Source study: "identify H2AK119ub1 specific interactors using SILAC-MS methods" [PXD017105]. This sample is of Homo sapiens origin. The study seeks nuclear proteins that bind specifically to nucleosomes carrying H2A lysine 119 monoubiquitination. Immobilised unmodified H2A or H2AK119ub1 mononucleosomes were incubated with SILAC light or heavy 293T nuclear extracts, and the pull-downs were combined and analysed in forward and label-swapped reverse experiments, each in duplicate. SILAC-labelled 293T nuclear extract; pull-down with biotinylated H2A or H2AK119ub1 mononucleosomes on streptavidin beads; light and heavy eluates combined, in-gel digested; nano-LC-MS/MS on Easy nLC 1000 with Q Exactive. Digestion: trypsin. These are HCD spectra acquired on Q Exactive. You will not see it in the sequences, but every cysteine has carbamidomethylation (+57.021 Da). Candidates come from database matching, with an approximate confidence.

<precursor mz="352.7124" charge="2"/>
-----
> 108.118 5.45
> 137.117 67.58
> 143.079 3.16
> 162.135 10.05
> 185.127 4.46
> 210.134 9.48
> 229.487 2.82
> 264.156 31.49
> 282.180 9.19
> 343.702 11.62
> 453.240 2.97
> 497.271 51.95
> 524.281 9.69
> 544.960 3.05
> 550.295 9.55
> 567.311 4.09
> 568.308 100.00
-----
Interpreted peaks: 185.127: y1 | 282.180: y2 | 343.702: precursor-H2O++ | 497.271: y5 | 550.295: y6-H2O | 568.308: y6
ID: K(+8)AGGTPR(+10)
Probability correct: 0.99
Modifications: a heavy SILAC label on K1 and a heavy SILAC label on R7
Precursor mass error: +0.9 ppm
Bonds covered: 4 of 6
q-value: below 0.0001
Order not fixed by the main ion series: G3-T5